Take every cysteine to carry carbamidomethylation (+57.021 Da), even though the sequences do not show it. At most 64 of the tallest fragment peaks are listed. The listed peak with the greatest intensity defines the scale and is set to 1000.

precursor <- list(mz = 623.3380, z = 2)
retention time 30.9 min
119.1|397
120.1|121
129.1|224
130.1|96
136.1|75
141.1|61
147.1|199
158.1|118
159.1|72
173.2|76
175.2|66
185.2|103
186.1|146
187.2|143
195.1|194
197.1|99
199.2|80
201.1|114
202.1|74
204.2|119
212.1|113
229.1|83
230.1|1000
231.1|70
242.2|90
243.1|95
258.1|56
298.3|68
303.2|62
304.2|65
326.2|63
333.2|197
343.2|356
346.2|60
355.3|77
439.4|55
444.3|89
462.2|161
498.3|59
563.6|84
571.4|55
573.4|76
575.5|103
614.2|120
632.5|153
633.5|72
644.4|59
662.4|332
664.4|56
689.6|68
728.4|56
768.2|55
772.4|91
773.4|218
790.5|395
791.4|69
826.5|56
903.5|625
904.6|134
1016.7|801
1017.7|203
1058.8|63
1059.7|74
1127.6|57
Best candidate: QVDITIGVSEGK, secure, 98%
Chemical formula: C53H92N14O20
Monoisotopic mass: 1244.6612 Da
Mass error: +0.2 ppm
Share of listed intensity explained: 33%
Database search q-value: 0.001
From protein: Outer membrane protein assembly factor BamA (bamA, P57331)
Protein positions: 253-264
Observed mass: 1244.661 Da
Residues whose order the peaks leave open: Q1-D3, I6-V8
Marked peaks:
903.5 → y9
790.5 → y8
343.2 → b3
129.1 → y1-H2O
773.4 → y8-NH3
147.1 → y1
333.2 → y3
186.1 → y2-H2O
904.6 → y9 isotope
614.2 → prec-H2O++
204.2 → y2
772.4 → y8-H2O
791.4 → y8 isotope
689.6 → y7
326.2 → b3-NH3
826.5 → b8

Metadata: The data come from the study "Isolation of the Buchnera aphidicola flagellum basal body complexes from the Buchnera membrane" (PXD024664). In terms of species, the sample is from Buchnera aphidicola str. APS (Acyrthosiphon pisum). Conditions of this sample: strain: APS (symbiont of Acyrthosiphon pisum); material: Buchnera cells isolated from pea aphids; host: Acyrthosiphon pisum line LSR1, 4th instar. Proteins were subjected to digestion with trypsin. For these measurements the instrument was Orbitrap Fusion. Fragments were measured at unit resolution, so match them within 0.5 m/z.